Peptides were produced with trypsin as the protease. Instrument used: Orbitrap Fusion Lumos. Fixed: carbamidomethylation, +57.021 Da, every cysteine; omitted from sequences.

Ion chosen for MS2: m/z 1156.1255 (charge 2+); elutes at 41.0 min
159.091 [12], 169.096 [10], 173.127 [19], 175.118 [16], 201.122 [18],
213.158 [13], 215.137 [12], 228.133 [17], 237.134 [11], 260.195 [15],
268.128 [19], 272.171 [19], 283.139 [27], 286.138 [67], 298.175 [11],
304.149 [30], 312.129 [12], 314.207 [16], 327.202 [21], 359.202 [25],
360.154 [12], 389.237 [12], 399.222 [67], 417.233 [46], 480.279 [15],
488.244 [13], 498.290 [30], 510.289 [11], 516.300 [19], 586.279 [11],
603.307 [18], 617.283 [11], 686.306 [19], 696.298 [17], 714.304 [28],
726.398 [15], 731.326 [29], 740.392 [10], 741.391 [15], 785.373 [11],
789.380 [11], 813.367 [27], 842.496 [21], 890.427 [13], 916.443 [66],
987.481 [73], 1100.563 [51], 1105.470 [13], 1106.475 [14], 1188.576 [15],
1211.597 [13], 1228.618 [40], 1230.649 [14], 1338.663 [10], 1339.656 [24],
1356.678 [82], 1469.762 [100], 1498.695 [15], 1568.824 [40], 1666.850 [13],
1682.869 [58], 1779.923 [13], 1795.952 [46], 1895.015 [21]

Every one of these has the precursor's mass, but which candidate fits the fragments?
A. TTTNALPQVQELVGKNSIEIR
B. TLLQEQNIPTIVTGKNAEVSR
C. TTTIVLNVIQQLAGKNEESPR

(C)
Looking at matched b and y ions, we get 3 for A, 2 for B and 20 for C.

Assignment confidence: 99%
Explained peaks: 1469.762: y13+; 1356.678: y12+; 987.481: y9+; 286.138: b3-H2O+; 399.222: b4-H2O+; 916.443: y8+; 1682.869: y15+; 1100.563: y10+; 1795.952: y16+; 417.233: b4+; 1228.618: y11+; 1568.824: y14+; 498.290: b5-H2O+; 304.149: b3+; 731.326: y6+; 714.304: y6-NH3+; 359.202: y3+; 1339.656: y12-NH3+; 327.202: int VLN; 1895.015: y17+; 842.496: b8+; 516.300: b5+; 272.171: y2+; 228.133: int LN; 175.118: y1+; 314.207: int TIV; 726.398: b7-NH3+; 1211.597: y11-NH3+; 488.244: y4+; 213.158: int IV; 389.237: a4+; 215.137: int TI; 617.283: y5+; 1338.663: y12-H2O+